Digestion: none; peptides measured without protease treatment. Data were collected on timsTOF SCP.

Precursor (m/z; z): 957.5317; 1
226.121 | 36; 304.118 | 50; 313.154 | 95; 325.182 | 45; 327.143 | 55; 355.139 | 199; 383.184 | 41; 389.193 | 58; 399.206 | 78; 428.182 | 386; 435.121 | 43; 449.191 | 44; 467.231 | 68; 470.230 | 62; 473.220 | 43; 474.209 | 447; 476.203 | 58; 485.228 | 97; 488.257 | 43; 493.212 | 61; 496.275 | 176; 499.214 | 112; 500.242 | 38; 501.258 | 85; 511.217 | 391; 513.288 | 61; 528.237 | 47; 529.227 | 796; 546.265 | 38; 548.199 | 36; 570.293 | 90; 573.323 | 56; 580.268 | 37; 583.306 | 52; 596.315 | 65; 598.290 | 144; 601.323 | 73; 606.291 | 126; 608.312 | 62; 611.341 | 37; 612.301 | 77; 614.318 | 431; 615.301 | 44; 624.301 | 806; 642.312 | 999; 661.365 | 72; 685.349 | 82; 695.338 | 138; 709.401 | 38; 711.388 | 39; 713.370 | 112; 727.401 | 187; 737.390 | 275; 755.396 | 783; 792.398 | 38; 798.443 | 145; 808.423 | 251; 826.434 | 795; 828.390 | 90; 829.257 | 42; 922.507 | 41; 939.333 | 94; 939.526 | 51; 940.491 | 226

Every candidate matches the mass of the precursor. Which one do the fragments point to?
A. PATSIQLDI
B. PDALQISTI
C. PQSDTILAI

Option C, PQSDTILAI. How many b and y ions does each candidate match? 3 for A, 1 for B and 7 for C.

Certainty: 99%
Identified fragments: 226.121 = b2, 304.118 = internal SDT, 313.154 = b3, 428.182 = b4, 511.217 = b5-H2O, 529.227 = b5, 614.318 = a6, 624.301 = b6-H2O, 642.312 = b6, 727.401 = a7, 737.390 = b7-H2O, 755.396 = b7, 798.443 = a8, 808.423 = b8-H2O, 826.434 = b8, 939.526 = precursor-H2O